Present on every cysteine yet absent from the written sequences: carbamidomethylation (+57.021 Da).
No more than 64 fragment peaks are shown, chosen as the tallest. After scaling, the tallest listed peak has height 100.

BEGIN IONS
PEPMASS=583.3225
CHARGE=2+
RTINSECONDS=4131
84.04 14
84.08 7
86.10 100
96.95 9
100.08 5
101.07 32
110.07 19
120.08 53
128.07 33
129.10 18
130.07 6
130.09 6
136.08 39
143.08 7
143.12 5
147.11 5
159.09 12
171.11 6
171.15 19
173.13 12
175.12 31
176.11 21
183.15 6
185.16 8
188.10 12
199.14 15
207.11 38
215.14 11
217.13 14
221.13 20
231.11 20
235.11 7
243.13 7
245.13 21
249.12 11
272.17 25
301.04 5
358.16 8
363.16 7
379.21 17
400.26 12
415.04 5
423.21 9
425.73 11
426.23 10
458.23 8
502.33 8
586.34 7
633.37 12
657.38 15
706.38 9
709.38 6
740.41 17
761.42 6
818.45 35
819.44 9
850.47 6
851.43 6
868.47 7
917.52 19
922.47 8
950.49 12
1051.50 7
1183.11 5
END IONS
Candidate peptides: {"FTVGQMLLTR": "99%"}
PTMs: none
Elemental formula: C52H88N14O14S
Calculated mass: 1164.6325 Da
Mass error: -1.8 ppm
Cleavages seen: 6 of 9
Taxon: Nitrospira moscoviensis
Observed mass: 1164.630 Da
Stretches of unproven order: F1-T2, L7-T9
Fragment annotation:
84.04: Q-NH3 immonium
86.10: L/I immonium
101.07: Q immonium
120.08: F immonium
175.12: y(1)
221.13: a(2)
231.11: b(2)-H2O
249.12: b(2)
502.33: y(4)
633.37: y(5)
761.42: y(6)
818.45: y(7)
917.52: y(8)

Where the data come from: Taxonomy: Nitrospira moscoviensis. Recorded for this sample: run type: fraction series; strain: M-1; genome: NZ_CP011801.1; material: cells; medium: NOB mineral salts medium with nitrite; setting: membrane bioreactor, steady state; extract: soluble protein fraction, high pH reversed-phase fractionated; fraction: high pH fraction 8. Digestion protease: trypsin. The instrument in this experiment was Q Exactive.